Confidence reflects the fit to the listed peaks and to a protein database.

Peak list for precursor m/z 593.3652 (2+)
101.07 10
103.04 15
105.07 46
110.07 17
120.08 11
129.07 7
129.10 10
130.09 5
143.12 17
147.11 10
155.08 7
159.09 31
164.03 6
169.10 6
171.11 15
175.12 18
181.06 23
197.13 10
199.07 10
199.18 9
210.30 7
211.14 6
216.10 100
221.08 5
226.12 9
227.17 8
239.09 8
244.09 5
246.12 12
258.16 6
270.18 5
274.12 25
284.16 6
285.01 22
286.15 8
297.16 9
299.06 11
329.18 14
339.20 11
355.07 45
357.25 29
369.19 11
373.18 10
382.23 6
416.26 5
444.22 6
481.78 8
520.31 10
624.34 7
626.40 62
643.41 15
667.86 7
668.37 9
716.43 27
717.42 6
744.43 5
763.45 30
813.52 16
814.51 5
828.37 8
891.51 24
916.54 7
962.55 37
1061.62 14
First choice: GLVSIPVYPLK - 0.90
Modified residues: none | Formula: C58H96N12O14 | Error: -0.9 ppm | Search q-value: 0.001 | Precursor neutral mass: 1184.716 Da | Order not fixed by the main ion series: G1-L2, S4-I5, P6-V7, P9-L10
Peak identities: 147.11 is y1; 357.25 is y3; 520.31 is y4; 716.43 is y6; 916.54 is y8; 171.11 is b2; 270.18 is b3; 129.10 is y1-H2O; 130.09 is y1-NH3; 339.20 is b4-H2O; 143.12 is a2
Likely co-fragmented peptide: SQILSWVAQHPLLQR (3+, m/z 592.67): 175.12 is y1; 216.10 is b2; 329.18 is b3; 416.26 is y3; 626.40 is y5; 763.45 is y6; 891.51 is y7; 962.55 is y8; 1061.62 is y9

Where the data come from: The proteins had been digested by trypsin. For these measurements the instrument was Q Exactive HF.